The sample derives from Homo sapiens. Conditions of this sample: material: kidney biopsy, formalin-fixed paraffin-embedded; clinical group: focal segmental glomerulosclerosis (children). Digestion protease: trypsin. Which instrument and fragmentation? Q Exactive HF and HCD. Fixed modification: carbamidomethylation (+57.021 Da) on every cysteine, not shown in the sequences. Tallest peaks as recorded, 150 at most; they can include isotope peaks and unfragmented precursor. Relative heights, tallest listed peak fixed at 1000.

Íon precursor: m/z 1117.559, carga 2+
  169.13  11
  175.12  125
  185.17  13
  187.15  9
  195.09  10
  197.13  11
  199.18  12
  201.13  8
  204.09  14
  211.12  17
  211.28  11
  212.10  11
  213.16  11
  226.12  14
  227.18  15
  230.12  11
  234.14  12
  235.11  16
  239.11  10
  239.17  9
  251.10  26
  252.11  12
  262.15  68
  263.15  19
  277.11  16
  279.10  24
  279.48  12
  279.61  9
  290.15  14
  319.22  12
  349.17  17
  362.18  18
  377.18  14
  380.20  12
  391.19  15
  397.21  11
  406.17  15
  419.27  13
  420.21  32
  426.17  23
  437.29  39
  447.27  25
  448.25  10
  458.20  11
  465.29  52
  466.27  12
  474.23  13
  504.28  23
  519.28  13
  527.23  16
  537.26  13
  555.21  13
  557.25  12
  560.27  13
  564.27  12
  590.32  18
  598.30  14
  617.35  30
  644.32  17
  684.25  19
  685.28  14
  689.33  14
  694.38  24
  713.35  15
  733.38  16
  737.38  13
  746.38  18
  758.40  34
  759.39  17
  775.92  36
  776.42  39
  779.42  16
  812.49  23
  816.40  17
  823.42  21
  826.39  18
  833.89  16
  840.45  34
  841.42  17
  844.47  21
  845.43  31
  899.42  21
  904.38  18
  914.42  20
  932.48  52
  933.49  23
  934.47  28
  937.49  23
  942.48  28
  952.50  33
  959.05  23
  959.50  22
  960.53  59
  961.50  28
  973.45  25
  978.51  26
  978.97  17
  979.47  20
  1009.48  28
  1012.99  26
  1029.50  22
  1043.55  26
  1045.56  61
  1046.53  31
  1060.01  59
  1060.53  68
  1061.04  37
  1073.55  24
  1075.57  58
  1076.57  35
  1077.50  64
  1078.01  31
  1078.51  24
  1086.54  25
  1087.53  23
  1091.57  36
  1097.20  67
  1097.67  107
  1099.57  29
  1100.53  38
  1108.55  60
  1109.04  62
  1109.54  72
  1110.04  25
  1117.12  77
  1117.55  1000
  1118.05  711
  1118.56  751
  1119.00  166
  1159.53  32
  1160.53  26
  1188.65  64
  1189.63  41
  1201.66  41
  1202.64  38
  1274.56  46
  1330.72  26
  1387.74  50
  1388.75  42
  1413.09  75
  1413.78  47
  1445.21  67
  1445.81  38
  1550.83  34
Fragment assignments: y1+ at 175.12, y2+ at 290.15, y3+ at 391.19, y4+ at 504.28, y5+ at 617.35, y8+ at 960.53, y9+ at 1075.57, y10+ at 1188.65, y12++ at 694.38, y13+ at 1550.83, y13++ at 775.92, y14++ at 840.45, y16++ at 978.51, y17++ at 1060.01, b2+ at 279.10, b3+ at 426.17, b4+ at 555.21, b5+ at 684.25, b9+ at 1159.53, b10+ at 1274.56, a2+ at 251.10, parent-H2O++ at 1108.55, parent++ at 1117.55, y13++ isotope at 776.42, y9+ isotope at 1076.57, parent-H2O++ isotope at 1109.04, parent-H2O++ 2nd isotope at 1109.54, parent-H2O++ 3rd isotope at 1110.04, parent++ isotope at 1118.05, parent++ 2nd isotope at 1118.56, b9+ isotope at 1160.53
Possible identities:
#1 DYFEEYGK[Methyl]IDTIEIITDR [0.85]
Modified residues: methylation on K8; Elemental formula: C101H152N22O35; Cleavages seen: 14 of 17; Protein match: Heterogeneous nuclear ribonucleoproteins A2/B1 (HNRNPA2B1, P22626); Neutral mass: 2233.103 Da